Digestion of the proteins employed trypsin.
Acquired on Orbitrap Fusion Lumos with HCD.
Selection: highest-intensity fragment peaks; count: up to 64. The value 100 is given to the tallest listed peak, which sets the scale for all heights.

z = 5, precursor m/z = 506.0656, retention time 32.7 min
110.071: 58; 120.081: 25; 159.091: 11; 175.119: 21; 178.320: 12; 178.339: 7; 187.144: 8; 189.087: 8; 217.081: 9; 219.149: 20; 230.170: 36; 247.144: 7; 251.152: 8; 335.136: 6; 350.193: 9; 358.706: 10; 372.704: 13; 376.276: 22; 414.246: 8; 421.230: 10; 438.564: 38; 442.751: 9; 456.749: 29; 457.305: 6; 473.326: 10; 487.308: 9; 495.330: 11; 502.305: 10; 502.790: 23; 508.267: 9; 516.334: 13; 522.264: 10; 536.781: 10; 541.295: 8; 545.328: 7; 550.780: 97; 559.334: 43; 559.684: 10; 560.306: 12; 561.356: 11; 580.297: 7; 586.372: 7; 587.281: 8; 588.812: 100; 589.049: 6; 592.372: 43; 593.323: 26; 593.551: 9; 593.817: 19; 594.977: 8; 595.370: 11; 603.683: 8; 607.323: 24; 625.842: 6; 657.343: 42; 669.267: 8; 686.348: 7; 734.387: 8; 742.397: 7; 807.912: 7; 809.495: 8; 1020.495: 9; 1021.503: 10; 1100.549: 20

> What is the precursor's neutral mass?
2525.292 Da, calculated as (m/z − 1.00728) × 5.

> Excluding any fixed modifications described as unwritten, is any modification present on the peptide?
Yes, as follows: a TMT 6/10/11-plex tag on the N-terminus and a TMT 6/10/11-plex tag on K13.

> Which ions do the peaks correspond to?
immonium H = 110.07, immonium W = 159.09, y1 = 175.12, intact tag = 230.17, b2^2 = 251.15, b4^2 = 372.70, b5^2 = 421.23, y9^3 = 438.56, b6^2 = 456.75, y6^2 = 502.79, b7^2 = 522.26, b3-NH3 = 541.30, b8^2 = 550.78, y7^2 = 560.31, y8-NH3^2 = 580.30, y8^2 = 588.81, y14^3 = 594.98, b9^2 = 607.32, y9^2 = 657.34, y11^2 = 742.40, y12^2 = 807.91, b8 = 1100.55

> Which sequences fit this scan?
[TMT6plex]-RDGWPAMGIHGDK[TMT6plex]SQQER
Reliability: firm

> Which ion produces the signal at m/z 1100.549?
What appears at m/z 1100.549 is b8, namely the first 8 residues (RDGWPAMG), charge 1+.

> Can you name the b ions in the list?
b2, b4, b5, b6, b7, b8 and b9.